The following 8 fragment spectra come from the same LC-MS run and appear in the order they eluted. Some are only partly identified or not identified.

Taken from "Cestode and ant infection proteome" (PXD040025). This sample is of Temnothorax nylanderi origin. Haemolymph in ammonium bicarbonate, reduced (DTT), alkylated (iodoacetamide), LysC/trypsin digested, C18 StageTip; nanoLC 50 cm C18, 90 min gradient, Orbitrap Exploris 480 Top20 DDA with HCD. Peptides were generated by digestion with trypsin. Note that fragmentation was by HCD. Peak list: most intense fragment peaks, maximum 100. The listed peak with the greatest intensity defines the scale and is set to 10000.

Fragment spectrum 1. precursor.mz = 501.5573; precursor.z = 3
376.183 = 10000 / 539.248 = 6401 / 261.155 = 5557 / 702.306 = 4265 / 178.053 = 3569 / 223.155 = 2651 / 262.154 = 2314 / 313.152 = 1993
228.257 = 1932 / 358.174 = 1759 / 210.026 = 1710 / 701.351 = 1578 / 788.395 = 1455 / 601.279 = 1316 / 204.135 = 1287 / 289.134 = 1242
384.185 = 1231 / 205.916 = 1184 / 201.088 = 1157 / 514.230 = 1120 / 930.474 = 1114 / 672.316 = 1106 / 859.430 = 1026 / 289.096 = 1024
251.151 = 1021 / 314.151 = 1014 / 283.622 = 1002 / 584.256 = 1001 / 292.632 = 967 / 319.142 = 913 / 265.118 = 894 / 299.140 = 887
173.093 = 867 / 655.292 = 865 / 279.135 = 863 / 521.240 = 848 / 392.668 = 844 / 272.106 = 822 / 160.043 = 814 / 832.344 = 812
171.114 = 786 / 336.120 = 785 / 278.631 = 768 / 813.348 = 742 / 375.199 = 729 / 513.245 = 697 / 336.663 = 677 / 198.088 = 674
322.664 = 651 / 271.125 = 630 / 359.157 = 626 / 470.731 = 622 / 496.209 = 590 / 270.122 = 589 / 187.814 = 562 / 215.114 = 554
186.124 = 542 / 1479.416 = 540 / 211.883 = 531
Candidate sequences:
1) C[Carbamidomethyl]KPTNAEYYN[Deamidated]GGK, probability 99%
Modifications: carbamidomethylation on C1 and deamidation on N10
Mass error: -0.4 ppm
Matched intensity: 54%
Order not shown by the fragments: C1-K2, P3-N5, G12-K13
Fragment annotation: y4 at 376.183, y5 at 539.248, y3 at 261.155, y6 at 702.306, int(PTN) at 313.152, y4-18 at 358.174, b5 at 601.279, y2 at 204.135, b2 at 289.134, int(AE) at 201.088, b6 at 672.316, b5-17 at 584.256, b5-17^2 at 292.632, int(AE-28) at 173.093, b6-17 at 655.292, b7-17^2 at 392.668, b2-17 at 272.106, int(YN[Deamidated]G) at 336.120, y7-18 at 813.348, b6^2 at 336.663, b2-18 at 271.125, y4-17 at 359.157, y2-18 at 186.124

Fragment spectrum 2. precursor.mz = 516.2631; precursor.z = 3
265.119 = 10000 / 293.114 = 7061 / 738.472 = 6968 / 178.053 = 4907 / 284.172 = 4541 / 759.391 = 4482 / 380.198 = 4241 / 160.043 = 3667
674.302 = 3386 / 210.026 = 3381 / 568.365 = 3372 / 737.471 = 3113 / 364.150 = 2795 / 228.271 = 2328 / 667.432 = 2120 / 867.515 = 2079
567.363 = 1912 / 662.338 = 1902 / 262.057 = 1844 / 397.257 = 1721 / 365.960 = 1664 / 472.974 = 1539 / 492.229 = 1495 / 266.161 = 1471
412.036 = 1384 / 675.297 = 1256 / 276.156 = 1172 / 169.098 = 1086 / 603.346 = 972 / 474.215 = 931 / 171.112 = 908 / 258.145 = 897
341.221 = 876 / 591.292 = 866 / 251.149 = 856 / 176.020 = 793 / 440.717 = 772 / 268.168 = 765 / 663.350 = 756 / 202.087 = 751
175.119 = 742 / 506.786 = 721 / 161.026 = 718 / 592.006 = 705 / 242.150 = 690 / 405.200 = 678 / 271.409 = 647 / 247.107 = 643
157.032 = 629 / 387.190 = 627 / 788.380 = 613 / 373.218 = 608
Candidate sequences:
1) KEESAEIPAVSEEK with an M+1 precursor, probability 99%
Modifications: none
Matched intensity: 19%
Order not shown by the fragments: K1-E2, A5-E6, A9-V10, E13-K14
Fragment annotation: y7 at 759.391, y7^2 at 380.198, b6 at 674.302, y6 at 662.338, y4 at 492.229, y2 at 276.156, b4 at 474.215, b2 at 258.145, y3 at 405.200, b3 at 387.190

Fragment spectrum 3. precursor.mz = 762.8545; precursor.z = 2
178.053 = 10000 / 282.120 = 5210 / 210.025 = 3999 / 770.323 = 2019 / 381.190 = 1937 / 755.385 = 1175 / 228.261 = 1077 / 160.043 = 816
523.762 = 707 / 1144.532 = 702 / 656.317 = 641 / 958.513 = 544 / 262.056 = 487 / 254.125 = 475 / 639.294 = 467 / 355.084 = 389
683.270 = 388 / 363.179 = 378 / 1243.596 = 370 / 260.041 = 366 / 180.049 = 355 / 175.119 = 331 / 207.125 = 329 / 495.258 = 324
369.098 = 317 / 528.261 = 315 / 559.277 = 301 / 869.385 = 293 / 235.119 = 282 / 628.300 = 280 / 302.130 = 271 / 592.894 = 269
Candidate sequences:
1) SH[Carbamidomethyl]VFQVPHGAC[Carbamidomethyl]SAA, probability 65%
2) [Carbamidomethyl]-SHVFQVPHGAC[Carbamidomethyl]SAA, probability 10%
Fragment annotation under the best match: b2 at 282.120, y8 at 770.323, b3 at 381.190, b6 at 755.385, b9^2 at 523.762, y11 at 1144.532, b5 at 656.317, a2 at 254.125, b11^2 at 639.294, b3-18 at 363.179, y12 at 1243.596, int(PH-28) at 207.125, b8^2 at 495.258, b4 at 528.261, b10^2 at 559.277, y9 at 869.385, int(PH) at 235.119

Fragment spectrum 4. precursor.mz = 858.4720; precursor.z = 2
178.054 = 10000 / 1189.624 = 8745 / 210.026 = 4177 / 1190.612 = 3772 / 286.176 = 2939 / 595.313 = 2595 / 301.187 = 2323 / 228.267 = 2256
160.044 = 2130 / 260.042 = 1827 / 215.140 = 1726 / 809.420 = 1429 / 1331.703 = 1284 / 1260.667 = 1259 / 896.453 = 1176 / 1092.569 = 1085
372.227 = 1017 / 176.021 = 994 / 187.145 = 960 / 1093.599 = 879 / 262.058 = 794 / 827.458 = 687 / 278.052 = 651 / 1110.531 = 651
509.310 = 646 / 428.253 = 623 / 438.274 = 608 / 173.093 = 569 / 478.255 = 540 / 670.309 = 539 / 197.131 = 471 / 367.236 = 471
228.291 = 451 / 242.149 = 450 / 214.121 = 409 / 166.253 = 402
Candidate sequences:
1) TLAVAAPPVSPEEH[Carbamidomethyl]LK, probability 50%
2) TLAVAAPPVSPE[Carbamidomethyl]EHLK, probability 10%
3) TLAVAAPPVSPEE[Carbamidomethyl]HLK, probability 10%
Fragment annotation under the best match: y10 at 1189.624, b3 at 286.176, y10^2 at 595.313, b2 at 215.140, y6 at 809.420, y12 at 1331.703, y11 at 1260.667, y7 at 896.453, y9 at 1092.569, a2 at 187.145, b6-18 at 509.310, b5-18 at 438.274, b2-18 at 197.131, b4-18 at 367.236, int(AVA) at 242.149

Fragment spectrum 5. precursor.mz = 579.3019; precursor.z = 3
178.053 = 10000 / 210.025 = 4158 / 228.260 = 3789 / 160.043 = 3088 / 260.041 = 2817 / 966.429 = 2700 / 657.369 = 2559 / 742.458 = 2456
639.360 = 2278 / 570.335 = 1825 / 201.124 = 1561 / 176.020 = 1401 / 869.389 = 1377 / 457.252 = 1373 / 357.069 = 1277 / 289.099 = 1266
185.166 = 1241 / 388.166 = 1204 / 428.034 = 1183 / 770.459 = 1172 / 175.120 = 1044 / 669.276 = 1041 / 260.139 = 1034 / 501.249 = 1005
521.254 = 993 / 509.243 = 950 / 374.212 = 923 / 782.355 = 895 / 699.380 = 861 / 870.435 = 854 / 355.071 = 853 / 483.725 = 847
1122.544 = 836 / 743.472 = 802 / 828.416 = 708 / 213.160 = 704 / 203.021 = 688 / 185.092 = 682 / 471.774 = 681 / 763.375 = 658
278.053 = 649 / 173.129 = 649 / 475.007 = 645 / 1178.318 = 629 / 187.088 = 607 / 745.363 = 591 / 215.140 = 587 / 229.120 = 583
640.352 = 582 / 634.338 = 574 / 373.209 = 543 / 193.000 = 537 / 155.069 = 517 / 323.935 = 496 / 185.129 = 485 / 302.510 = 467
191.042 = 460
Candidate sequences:
1) [Carbamidomethyl]-RVSGISIPSIC[Carbamidomethyl]TTC[Carbamidomethyl]K, probability 65%
Fragment annotation: y8 at 966.429, b6 at 657.369, a7 at 742.458, b6-18 at 639.360, b5 at 570.335, y7 at 869.389, b4 at 457.252, b7 at 770.459, y5 at 669.276, y4 at 509.243, y6 at 782.355, y8^2 at 483.725, b6-17 at 640.352

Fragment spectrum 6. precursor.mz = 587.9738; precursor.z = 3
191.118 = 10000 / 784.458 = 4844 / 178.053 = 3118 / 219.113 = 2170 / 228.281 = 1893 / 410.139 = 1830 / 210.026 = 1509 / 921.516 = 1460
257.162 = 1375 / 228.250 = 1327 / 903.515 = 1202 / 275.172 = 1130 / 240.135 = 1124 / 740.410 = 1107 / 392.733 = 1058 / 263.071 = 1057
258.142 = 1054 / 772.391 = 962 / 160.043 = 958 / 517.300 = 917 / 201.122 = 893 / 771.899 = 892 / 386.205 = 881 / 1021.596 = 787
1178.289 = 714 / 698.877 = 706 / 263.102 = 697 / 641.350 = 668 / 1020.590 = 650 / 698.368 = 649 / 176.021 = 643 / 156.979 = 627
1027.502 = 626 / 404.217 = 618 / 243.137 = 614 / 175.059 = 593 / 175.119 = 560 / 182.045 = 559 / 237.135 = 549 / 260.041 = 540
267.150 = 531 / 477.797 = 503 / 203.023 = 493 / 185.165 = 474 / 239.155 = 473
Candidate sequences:
1) AFFDM[Oxidation]IVHPAVLEQK with an M+1 precursor, probability 99%
Modifications: oxidation on M5
Matched intensity: 60%
Order not shown by the fragments: A1-F2, D4-I6, P9-V11, Q14-K15
Fragment annotation: a2 at 191.118, y7 at 784.458, b2 at 219.113, int(FDM[Oxidation]) at 410.139, y8 at 921.516, y2-18 at 257.162, y8-18 at 903.515, y2 at 275.172, y7^2 at 392.733, int(DM[Oxidation]) at 263.071, y2-17 at 258.142, y4 at 517.300, y13^2 at 771.899, y3-18 at 386.205, y9 M+1 at 1021.596, int(FD) at 263.102, y9 at 1020.590, y12^2 at 698.368, y3 at 404.217, int(VH) at 237.135

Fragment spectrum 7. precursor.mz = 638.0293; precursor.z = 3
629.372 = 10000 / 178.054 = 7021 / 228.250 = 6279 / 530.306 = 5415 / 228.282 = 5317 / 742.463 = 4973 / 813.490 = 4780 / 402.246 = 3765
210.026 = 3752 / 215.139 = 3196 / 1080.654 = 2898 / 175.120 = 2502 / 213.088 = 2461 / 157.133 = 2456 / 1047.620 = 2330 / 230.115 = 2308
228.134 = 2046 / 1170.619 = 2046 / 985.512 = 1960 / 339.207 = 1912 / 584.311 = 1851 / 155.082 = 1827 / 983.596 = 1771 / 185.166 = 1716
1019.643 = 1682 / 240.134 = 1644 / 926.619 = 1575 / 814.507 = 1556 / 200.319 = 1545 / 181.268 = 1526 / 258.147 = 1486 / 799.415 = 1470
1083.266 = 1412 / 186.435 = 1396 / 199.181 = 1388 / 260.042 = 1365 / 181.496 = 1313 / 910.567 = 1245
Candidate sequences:
1) EKLPDFTPGLAIVQVGAR with an M+1 precursor, probability 99%
Modifications: none
Matched intensity: 41%
Order not shown by the fragments: E1-K2, L3-T7, V15-A17
Fragment annotation: y6 at 629.372, y5 at 530.306, y7 at 742.463, y8 at 813.490, y4 at 402.246, y11 at 1080.654, y1 at 175.120, int(VGA) at 228.134, b9 at 985.512, y10 at 983.596, b2-18 at 240.134, b2 at 258.147

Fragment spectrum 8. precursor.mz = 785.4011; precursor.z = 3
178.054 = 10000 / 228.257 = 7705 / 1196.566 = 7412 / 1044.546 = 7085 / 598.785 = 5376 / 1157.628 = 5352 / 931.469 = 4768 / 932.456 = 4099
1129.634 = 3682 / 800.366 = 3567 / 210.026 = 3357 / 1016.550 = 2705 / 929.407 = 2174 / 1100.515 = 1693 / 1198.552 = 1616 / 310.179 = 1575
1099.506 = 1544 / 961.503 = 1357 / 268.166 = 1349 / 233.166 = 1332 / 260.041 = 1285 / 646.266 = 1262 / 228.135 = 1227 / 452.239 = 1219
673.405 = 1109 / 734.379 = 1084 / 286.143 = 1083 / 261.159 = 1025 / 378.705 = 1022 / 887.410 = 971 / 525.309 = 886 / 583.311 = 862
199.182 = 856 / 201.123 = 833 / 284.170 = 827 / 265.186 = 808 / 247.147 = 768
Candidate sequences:
1) EVDRGNIFLLPGIEGC[Carbamidomethyl]SSVYK with an M+1 precursor, probability 90%
Modifications: carbamidomethylation on C16
Matched intensity: 56%
Order not shown by the fragments: E1-F8, G12-I13, G15-C16, S17-V19, Y20-K21
Fragment annotation: y11 at 1196.566, b9 at 1044.546, y11^2 at 598.785, b10 at 1157.628, b8 at 931.469, a10 at 1129.634, y7 at 800.366, a9 at 1016.550, y8 at 929.407, y10 M+1 at 1100.515, y2 at 310.179, y10 at 1099.506, int(LPG) at 268.166, int(IF-28) at 233.166, int(NI) at 228.135, int(IF) at 261.159, y5 at 583.311, a2 at 201.123